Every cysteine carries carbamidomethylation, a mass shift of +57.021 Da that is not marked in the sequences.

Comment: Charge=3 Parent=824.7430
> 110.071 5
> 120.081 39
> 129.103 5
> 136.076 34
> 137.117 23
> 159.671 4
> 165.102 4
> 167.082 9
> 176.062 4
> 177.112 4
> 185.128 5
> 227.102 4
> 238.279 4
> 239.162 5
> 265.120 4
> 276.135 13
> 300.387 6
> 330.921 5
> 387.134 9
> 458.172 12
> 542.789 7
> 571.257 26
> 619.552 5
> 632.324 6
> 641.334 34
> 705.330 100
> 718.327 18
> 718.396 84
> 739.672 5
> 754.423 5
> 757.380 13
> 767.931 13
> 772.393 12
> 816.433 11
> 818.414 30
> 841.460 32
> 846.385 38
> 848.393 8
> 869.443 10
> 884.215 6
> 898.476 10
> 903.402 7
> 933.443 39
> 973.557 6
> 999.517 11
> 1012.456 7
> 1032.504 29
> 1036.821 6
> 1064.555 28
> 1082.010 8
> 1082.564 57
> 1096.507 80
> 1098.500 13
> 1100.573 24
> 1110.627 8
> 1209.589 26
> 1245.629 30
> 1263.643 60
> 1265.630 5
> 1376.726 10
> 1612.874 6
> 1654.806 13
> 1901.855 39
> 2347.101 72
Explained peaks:
y1 185.128
y5 705.330
y6 818.414
y7 933.443
y8 1096.507
y9 1209.589
b7 841.460
b8 898.476
b10 1100.573
b11 1263.643
b11^2+ 632.324
b12 1376.726
b14 1654.806
y5-CH4SO 641.334
y7-CH4SO 869.443
y8-CH4SO 1032.504
b10-H2O 1082.564
b11-H2O 1245.629
int PE 227.102
int TY 265.120
int FQ 276.135
immonium F 120.081
immonium Y 136.076
First choice: R(+10.01)FQAQSLGTTYIYDIPEM(+15.99)FR(+10.01) (near certain)
Chemical formula: C99[13C]12H166N20[15N]8O33S | Monoisotopic mass: 2471.2058 Da | Precursor error: +0.5 ppm | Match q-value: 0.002 | Source protein: Acetyl-CoA carboxylase 1 (ACACA, Q13085) | Species: Homo sapiens

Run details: Sample from Homo sapiens. Sample conditions: strain: Jurkat T cells with heavy-labelled Raji B cells; material: PD-1-OST affinity-purified complexes from cell lysate; extract: Strep-Tactin affinity purification. Proteins were cut into peptides with trypsin. The instrument was Orbitrap Fusion Lumos. Charge deconvolution was applied to those fragments whose charge was readable.